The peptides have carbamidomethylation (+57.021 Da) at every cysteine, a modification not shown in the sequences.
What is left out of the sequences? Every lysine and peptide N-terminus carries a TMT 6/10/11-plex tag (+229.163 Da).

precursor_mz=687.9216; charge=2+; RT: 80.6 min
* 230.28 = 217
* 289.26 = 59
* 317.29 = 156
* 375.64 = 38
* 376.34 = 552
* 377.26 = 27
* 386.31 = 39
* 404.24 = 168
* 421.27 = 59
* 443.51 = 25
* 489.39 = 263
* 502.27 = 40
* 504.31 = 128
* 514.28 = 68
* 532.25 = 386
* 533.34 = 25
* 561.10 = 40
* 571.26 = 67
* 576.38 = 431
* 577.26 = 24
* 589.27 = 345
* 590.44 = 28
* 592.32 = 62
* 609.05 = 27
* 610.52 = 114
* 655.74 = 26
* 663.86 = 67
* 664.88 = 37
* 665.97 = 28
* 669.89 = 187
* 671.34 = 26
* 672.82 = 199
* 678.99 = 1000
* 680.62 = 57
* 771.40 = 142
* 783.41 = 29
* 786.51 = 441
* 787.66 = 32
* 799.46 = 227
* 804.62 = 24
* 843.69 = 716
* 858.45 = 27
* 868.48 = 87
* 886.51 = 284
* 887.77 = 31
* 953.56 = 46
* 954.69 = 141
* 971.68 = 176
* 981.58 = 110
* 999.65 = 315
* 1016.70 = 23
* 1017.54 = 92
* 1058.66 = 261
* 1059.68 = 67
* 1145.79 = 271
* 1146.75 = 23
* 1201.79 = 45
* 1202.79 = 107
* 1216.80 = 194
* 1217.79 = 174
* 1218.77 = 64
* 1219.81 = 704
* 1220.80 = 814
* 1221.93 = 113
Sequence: SSQGPLSLK
Posterior probability: 99%
Modified residues: only the fixed ones
Molecular formula: C55[13C]8H109N13[15N]2O18
Bond coverage: 7 of 8
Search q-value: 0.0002
From protein: Eukaryotic translation initiation factor 3 subunit H (PAPYR_3760, A0ABQ8ULH4)
Position in protein: 145-153
Neutral mass: 1373.829 Da
Fragment ions: a(1) at 289.26 | b(1) at 317.29 | y(1) at 376.34 | y(1) isotope at 377.26 | b(2)-H2O at 386.31 | b(2) at 404.24 | y(2) at 489.39 | a(3) at 504.31 | b(3)-H2O at 514.28 | b(3) at 532.25 | b(3) isotope at 533.34 | b(4)-H2O at 571.26 | y(3) at 576.38 | y(3) isotope at 577.26 | b(4) at 589.27 | b(4) isotope at 590.44 | precursor-H2O++ at 678.99 | y(5) at 786.51 | y(5) isotope at 787.66 | b(6) at 799.46 | y(6) at 843.69 | b(7)-H2O at 868.48 | b(7) at 886.51 | y(7)-H2O at 953.56 | y(7)-NH3 at 954.69 | y(7) at 971.68 | b(8)-H2O at 981.58 | b(8) at 999.65 | y(8) at 1058.66 | y(8) isotope at 1059.68

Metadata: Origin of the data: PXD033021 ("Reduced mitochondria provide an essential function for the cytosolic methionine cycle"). The sample was taken from Paratrimastix pyriformis. Recorded for this sample: material: cells; tmt channels: differential centrifugation subcellular fractions (LOPIT). Proteolysis was carried out with trypsin. Mass spectrometer Orbitrap Fusion, fragmentation CID. Low-resolution MS/MS; allow 0.5 m/z on fragment masses.